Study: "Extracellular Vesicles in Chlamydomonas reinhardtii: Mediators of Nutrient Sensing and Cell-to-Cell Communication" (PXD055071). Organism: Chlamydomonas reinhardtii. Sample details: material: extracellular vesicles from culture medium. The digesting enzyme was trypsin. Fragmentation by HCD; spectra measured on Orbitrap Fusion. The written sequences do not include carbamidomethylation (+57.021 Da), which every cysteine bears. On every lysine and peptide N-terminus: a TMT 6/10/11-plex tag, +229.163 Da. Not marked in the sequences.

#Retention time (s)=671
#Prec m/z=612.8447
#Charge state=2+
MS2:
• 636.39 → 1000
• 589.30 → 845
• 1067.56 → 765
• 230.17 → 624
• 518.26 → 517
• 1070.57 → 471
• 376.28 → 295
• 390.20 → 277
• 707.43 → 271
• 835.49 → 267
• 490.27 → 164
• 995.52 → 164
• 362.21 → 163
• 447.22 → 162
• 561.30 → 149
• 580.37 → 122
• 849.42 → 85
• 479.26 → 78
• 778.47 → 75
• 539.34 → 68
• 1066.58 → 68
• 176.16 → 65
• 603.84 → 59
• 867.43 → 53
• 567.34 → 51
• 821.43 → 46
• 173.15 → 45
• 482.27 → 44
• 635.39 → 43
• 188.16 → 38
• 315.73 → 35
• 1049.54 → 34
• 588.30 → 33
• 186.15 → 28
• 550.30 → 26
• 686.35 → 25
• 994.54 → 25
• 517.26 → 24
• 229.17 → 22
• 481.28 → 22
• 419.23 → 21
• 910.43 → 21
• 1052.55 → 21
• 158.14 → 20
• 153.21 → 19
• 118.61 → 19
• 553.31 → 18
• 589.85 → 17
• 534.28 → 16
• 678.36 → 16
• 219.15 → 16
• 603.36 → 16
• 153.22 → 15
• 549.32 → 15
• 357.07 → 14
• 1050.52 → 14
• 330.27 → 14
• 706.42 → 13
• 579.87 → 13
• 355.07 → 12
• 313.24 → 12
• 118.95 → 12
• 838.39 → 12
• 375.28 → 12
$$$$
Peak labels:
230.17	whole tag
362.21	a1
376.28	y1
390.20	b1
419.23	a2
447.22	b2
490.27	a3
518.26	b3
539.34	y2
561.30	a4
589.30	b4
603.84	p-18(2+)
636.39	y3
686.35	b5
707.43	y4
778.47	y5
821.43	a6
835.49	y6
849.42	b6
Suggested sequence: CGAAPYK
Conf.: firm
Modified residues: only the fixed ones
Calculated mass: 1223.6738 Da
Intensity explained: 66%
Backbone bonds with an ion: 6 of 6
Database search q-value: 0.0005
Protein match: Pherophorin domain-containing protein (CHLRE_07g330750v5, A0A2K3DJV6)
Taxon: Chlamydomonas reinhardtii
Neutral mass: 1223.675 Da
Residues whose order the peaks leave open: none